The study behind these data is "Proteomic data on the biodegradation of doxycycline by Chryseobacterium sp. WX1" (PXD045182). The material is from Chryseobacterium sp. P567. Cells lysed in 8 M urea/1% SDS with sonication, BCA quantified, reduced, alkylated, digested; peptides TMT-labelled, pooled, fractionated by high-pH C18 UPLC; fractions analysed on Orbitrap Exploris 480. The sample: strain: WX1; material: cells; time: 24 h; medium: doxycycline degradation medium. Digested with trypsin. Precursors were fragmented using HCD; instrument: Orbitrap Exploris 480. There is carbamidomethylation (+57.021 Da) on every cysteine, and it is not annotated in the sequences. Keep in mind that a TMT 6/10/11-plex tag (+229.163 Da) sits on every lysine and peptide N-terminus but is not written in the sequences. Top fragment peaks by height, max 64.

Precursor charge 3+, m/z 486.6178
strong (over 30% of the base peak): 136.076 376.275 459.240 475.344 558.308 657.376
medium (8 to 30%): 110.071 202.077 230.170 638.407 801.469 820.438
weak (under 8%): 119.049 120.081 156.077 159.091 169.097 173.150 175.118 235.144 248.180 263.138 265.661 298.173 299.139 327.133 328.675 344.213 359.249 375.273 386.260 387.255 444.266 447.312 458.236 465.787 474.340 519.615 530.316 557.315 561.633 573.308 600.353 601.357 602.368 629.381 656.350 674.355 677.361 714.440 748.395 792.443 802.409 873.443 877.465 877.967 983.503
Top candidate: NDVVYYVK
P(correct): 0.99
Mass error: -1.1 ppm
Intensity explained: 80%
Bonds covered: 7 of 7
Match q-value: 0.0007
Neutral mass: 1456.832 Da
Peak assignments:
m/z 136.076: immonium Y
m/z 230.170: intact tag
m/z 235.144: int(VY-CO)
m/z 263.138: int(VY)
m/z 299.139: int(YY-CO)
m/z 327.133: int(YY)
m/z 344.213: b1
m/z 359.249: y1-NH3
m/z 376.275: y1
m/z 459.240: b2
m/z 475.344: y2
m/z 530.316: a3
m/z 558.308: b3
m/z 629.381: a4
m/z 638.407: y3
m/z 657.376: b4
m/z 792.443: a5
m/z 801.469: y4
m/z 820.438: b5
m/z 983.503: b6